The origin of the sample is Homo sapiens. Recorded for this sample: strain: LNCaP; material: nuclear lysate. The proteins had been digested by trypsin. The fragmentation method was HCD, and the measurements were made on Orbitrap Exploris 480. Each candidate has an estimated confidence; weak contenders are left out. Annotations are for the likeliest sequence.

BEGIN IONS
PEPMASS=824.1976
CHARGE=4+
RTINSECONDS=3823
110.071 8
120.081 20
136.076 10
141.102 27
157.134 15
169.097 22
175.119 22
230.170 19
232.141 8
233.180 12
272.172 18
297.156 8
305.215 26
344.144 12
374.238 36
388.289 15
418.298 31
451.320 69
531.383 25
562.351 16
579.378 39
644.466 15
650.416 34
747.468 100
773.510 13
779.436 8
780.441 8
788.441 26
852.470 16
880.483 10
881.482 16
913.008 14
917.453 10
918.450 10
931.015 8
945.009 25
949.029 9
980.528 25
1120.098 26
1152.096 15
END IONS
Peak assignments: 141.102: int PA-CO, 169.097: int PA, 297.156: int PAQ, 305.215: cleaved tag, 344.144: int IDD, 374.238: y4++, 418.298: b1+, 451.320: y1+, 531.383: b2+, 562.351: y2-NH3+, 579.378: y2+, 644.466: b3+, 650.416: y3+, 747.468: y4+, 773.510: b4+, 779.436: b10-H2O++, 788.441: b10++, 852.470: b11++, 945.009: b13++, 980.528: b14++, 1152.096: b17++
Interpretation: [+304.2071]-LLIEM[+15.9949]EQRLEQGQAIDDLMPAQK[+304.2071] 99%
Modified residues: a TMTpro tag on the N-terminus, oxidation on M5 and a TMTpro tag on K23 | Formula: C130[13C]14H243N33[15N]4O45S2 | Explained intensity: 69% | Backbone bonds with an ion: 13 of 22 | Species: Homo sapiens | Precursor neutral mass: 3292.761 Da | Order not shown by the fragments: M5-E10, G12-Q13, I15-D17, L18-M19